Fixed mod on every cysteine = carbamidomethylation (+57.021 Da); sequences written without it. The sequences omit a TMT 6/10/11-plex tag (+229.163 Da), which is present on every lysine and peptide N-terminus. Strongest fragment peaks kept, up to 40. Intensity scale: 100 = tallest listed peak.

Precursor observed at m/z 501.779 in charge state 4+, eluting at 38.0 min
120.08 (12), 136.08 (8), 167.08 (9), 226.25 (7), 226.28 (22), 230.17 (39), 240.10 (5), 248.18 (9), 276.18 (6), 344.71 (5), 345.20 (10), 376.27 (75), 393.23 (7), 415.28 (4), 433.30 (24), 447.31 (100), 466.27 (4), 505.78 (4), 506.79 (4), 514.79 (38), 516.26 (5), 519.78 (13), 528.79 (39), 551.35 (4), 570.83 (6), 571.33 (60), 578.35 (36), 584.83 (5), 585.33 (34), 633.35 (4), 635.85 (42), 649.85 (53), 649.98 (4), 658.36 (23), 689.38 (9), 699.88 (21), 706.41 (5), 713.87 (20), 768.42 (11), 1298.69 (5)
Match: DNGIRPSSLEQMAK [99%]
Bond coverage: 9 of 13 | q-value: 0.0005 | Order not shown by the fragments: N2-G3, I4-R5, P6-S8
Annotated peaks: 230.17 = cleaved tag, 345.20 = b1, 376.27 = y1, 393.23 = b5 2+, 447.31 = y2, 516.26 = b3, 519.78 = b8-H2O 2+, 528.79 = b8 2+, 578.35 = y3, 585.33 = b9 2+, 649.85 = b10 2+, 689.38 = y4-NH3, 706.41 = y4, 713.87 = b11 2+, 768.42 = b5-NH3, 1298.69 = b10

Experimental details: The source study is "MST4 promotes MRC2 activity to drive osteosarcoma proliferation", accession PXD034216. The sample under study is from Homo sapiens. Enzyme: trypsin. Acquired on Orbitrap Fusion with HCD.